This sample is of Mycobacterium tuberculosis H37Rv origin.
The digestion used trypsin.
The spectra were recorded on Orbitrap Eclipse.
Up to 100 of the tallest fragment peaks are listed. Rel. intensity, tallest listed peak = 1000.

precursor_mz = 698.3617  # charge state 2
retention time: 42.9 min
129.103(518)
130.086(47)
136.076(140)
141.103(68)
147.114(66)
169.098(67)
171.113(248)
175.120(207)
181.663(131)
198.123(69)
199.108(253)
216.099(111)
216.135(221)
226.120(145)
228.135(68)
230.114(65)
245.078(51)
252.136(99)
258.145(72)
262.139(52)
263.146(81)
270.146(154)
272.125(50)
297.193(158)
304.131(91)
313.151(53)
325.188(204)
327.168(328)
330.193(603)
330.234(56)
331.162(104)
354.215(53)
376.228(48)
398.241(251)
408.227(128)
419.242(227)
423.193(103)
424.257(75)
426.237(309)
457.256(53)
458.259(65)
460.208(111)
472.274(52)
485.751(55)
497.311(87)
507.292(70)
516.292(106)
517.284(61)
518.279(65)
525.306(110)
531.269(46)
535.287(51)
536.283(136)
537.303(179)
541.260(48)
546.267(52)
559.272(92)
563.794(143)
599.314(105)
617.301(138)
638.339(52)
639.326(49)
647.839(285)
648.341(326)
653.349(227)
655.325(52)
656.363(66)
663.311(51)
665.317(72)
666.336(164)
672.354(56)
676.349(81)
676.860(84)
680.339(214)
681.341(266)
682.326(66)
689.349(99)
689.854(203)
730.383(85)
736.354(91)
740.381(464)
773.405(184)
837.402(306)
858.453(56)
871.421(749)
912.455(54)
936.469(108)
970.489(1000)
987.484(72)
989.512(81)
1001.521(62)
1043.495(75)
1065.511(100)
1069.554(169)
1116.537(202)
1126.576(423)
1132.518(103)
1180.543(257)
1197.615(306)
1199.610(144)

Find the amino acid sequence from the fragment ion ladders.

Precursor (2+) at m/z 698.3617: neutral mass 1394.709 Da.

Here is the y series, read from the C-terminus and starting from water plus a proton (19.018):
y1 175.120: +156.102 = R
y(n) 516.292: +341.172 = a gap that this step does not resolve
y(n) 653.349: +137.057 = H
y(n) 740.381: +87.032 = S
y(n) 871.421: +131.040 = M
y(n) 970.489: +99.068 = V
y(n) 1069.554: +99.065 = V
y(n) 1126.576: +57.022 = G
y(n) 1197.615: +71.039 = A
How far from the last y ion to MH+? 198.10 = a gap (could be P + T, in either order)

b ladder as read from the N-terminus, with a proton (1.007) as the base:
b2 199.108: +198.101 = a gap (could be P + T, in either order)
b3 270.146: +71.038 = A
b4 327.168: +57.022 = G
b5 426.237: +99.069 = V
b6 525.306: +99.069 = V

Result: [gap 198.101]AGVVMSH[gap 341.172]R, incomplete where a mass is shown.

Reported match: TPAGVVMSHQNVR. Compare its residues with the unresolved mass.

198.101: TP, 198.100 by calculation
341.172: QNV, 341.170 by calculation
Whole peptide: calculated 1394.709 Da, measured 1394.709.

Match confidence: high
Fragment ions:
m/z 141.103: internal-PA-CO
m/z 169.098: internal-PA
m/z 171.113: a2
m/z 175.120: y1
m/z 199.108: b2
m/z 226.120: internal-PAG
m/z 228.135: internal-AGV
m/z 252.136: b3-H2O
m/z 270.146: b3
m/z 325.188: internal-PAGV
m/z 327.168: b4
m/z 398.241: a5
m/z 408.227: b5-H2O
m/z 424.257: internal-PAGVV
m/z 426.237: b5
m/z 485.751: y8++
m/z 497.311: a6
m/z 507.292: b6-H2O
m/z 516.292: y4
m/z 525.306: b6
m/z 535.287: y9++
m/z 563.794: y10++
m/z 599.314: y11++
m/z 638.339: b7-H2O
m/z 639.326: y12-NH3++
m/z 647.839: y12++
m/z 648.341: y12++ iso1
m/z 653.349: y5
m/z 689.854: precursor-NH3++
m/z 740.381: y6
m/z 871.421: y7
m/z 970.489: y8
m/z 1069.554: y9
m/z 1126.576: y10
m/z 1197.615: y11